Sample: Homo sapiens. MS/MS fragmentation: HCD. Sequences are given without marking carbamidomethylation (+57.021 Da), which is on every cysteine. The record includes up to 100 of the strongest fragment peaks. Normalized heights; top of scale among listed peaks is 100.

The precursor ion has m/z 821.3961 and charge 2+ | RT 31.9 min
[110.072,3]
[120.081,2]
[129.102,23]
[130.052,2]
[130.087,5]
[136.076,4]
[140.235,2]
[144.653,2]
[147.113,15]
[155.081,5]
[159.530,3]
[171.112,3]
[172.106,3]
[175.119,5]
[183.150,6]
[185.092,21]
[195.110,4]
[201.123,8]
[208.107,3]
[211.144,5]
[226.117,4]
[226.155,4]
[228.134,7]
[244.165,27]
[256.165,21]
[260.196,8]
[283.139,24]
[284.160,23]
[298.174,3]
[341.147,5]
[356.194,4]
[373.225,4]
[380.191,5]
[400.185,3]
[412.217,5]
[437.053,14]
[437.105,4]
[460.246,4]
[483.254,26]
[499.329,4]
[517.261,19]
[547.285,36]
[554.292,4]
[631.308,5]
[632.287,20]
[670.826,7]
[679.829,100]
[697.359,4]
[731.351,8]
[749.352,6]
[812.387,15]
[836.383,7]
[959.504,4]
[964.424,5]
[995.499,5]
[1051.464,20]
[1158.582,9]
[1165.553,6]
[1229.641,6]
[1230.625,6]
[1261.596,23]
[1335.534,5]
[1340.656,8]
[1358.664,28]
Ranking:
1. PGQPPLSQSSDSSPTR as its M+1 isotope (confidence 90%)
PTMs: none
Chemical formula: C67H109N21O27
Intensity explained: 53%
Bonds covered: 11 of 15
From protein: Bifunctional glutamate/proline--tRNA ligase (EPRS1, P07814)
Residues: 874-889
Observed mass: 1640.778 Da (M+1 peak)
Stretches of unproven order: P1-G2, P5-L6, S10-D11, P14-T15
Matched peaks:
b2: 155.081
y1: 175.119
internal-PL-28: 183.150
internal-SP: 185.092
internal-LS: 201.123
internal-PL: 211.144
internal-QP: 226.117
b3: 283.139
internal-PLS: 298.174
y3-17: 356.194
y3: 373.225
b4: 380.191
y4: 460.246
y5: 547.285
y12(2+): 631.308
y13-18(2+): 670.826
y13(2+): 679.829
y7: 749.352
precursor-17(2+): 812.387
y8: 836.383
y9: 964.424
y10: 1051.464
y12: 1261.596
y13-18: 1340.656
y13: 1358.664